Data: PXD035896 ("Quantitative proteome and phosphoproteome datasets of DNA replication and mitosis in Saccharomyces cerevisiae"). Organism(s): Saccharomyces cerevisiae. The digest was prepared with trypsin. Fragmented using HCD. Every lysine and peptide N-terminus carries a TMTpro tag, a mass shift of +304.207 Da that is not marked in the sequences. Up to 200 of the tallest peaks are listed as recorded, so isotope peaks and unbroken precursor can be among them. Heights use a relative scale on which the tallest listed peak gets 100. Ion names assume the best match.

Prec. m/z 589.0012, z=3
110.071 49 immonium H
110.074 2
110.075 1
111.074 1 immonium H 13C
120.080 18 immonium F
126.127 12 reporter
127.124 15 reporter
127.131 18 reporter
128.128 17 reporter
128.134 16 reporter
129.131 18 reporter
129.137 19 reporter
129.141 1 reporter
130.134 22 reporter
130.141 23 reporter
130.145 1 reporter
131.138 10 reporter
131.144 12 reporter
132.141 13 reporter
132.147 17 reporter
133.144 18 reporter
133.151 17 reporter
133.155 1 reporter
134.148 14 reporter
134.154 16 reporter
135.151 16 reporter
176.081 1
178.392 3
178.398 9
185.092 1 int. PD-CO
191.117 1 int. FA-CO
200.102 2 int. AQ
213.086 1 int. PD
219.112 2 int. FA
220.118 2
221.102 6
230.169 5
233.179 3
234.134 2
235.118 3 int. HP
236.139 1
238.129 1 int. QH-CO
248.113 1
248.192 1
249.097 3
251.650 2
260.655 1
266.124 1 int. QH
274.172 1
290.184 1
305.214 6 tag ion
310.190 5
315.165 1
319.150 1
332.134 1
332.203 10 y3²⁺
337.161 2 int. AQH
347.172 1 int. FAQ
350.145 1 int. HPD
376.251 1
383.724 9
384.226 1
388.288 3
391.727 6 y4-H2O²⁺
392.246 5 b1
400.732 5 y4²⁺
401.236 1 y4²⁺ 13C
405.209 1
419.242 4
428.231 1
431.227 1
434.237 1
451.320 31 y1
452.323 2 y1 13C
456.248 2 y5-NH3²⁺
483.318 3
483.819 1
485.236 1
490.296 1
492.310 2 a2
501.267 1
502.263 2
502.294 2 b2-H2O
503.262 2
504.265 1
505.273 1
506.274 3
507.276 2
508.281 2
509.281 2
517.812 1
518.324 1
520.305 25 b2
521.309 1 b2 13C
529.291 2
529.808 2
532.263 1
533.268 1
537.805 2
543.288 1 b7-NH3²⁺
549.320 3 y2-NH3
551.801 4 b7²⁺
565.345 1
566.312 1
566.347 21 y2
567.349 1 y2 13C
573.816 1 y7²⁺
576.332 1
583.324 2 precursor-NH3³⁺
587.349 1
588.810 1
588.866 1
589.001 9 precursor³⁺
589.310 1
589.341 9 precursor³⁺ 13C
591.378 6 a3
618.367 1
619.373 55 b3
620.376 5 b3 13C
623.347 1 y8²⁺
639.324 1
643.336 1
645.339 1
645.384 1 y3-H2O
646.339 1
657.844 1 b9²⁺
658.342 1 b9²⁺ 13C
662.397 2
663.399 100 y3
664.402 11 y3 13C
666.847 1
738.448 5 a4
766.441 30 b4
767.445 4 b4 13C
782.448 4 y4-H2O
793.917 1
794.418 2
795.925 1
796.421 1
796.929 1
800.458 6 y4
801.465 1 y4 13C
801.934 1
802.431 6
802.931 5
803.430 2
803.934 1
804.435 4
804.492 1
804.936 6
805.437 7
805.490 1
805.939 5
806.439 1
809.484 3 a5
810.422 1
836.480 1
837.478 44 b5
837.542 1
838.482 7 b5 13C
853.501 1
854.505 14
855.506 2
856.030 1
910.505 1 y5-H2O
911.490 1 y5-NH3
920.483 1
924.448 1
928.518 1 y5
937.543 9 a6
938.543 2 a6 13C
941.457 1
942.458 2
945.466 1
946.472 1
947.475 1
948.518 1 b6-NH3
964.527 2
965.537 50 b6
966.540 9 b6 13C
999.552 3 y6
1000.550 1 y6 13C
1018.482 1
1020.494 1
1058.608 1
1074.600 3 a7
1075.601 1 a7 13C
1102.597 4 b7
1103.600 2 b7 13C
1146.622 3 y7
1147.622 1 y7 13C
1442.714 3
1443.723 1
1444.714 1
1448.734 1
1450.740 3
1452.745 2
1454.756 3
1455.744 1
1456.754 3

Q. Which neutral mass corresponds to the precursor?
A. Evaluating 3 × (m/z − 1.00728) gives 1763.982 Da.

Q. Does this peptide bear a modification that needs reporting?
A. No, none.

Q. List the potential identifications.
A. SQVFAQHPDK (firm)

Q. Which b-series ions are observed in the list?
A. b1, b2, b3, b4, b5, b6, b7 and b9.

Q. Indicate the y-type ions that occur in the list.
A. y1, y2, y3, y4, y5, y6, y7 and y8.

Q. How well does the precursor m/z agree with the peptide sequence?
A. The m/z should be 589.0011 in theory, so the error is +0.1 ppm.

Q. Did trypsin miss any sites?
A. Count: 0.